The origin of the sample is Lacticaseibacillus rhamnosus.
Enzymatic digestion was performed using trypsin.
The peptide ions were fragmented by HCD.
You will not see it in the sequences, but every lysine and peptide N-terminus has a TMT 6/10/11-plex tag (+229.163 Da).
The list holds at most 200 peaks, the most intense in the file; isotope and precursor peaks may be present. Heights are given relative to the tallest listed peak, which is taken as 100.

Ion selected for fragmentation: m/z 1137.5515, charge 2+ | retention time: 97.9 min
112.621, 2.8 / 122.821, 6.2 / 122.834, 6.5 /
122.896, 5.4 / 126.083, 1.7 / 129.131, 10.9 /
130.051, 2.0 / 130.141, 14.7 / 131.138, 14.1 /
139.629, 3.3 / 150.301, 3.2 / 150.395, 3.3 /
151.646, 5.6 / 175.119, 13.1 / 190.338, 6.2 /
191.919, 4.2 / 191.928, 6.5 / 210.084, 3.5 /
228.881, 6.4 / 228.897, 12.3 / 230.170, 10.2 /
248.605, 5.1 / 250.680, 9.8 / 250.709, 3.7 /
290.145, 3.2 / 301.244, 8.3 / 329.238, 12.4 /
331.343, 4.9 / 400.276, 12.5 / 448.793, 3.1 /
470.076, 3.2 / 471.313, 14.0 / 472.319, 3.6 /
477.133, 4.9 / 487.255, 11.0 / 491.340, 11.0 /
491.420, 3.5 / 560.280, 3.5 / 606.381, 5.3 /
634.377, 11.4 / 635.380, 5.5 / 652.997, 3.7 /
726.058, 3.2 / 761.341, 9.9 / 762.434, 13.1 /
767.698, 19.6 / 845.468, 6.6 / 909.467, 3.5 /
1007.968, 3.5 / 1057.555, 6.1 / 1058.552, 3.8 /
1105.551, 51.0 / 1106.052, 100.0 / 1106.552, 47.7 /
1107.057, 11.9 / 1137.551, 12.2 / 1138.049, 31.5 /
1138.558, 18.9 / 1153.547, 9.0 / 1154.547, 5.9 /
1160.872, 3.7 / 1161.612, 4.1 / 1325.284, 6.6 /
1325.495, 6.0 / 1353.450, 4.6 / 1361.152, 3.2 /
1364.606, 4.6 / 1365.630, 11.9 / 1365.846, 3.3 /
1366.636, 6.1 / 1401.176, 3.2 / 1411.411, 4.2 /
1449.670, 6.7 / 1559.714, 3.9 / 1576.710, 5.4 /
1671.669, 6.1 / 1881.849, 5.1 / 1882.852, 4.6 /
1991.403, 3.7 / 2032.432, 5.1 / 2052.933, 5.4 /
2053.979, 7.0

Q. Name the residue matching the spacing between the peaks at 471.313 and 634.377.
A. Observed 163.064, residue mass 163.063, matched to tyrosine (Y).

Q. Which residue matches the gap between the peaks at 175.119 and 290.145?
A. Here the gap is 115.026, a match for aspartate (D) with its residue mass of 115.027.

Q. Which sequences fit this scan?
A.
- VAAYQM(+15.99)PDYTESLGVNDR (confidence 0.99)

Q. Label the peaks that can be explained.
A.
| m/z | ion |
|---|---|
| 129.131 | tag reporter |
| 130.141 | tag reporter |
| 131.138 | tag reporter |
| 175.119 | y1 |
| 230.170 | whole tag |
| 290.145 | y2 |
| 301.244 | a1 |
| 329.238 | b1 |
| 400.276 | b2 |
| 471.313 | b3 |
| 472.319 | b3 isotope |
| 560.280 | y5 |
| 606.381 | a4 |
| 634.377 | b4 |
| 635.380 | b4 isotope |
| 762.434 | b5 |
| 845.468 | b6-CH4SO |
| 909.467 | b6 |
| 1057.555 | b8-CH4SO |
| 1058.552 | b8-CH4SO isotope |
| 1105.551 | p-CH4SO 2+ |
| 1106.052 | p-CH4SO 2+ isotope |
| 1106.552 | p-CH4SO 2+ 2nd isotope |
| 1107.057 | p-CH4SO 2+ 3rd isotope |
| 1137.551 | p 2+ |
| 1138.049 | p 2+ isotope |
| 1138.558 | p 2+ 2nd isotope |
| 1153.547 | y10 |
| 1154.547 | y10 isotope |
| 1365.630 | y12 |
| 1366.636 | y12 isotope |

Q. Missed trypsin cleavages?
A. Missed sites: 0.

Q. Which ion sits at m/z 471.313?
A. That peak, m/z 471.313, is b3: the first 3 residues (VAA), charge 1+.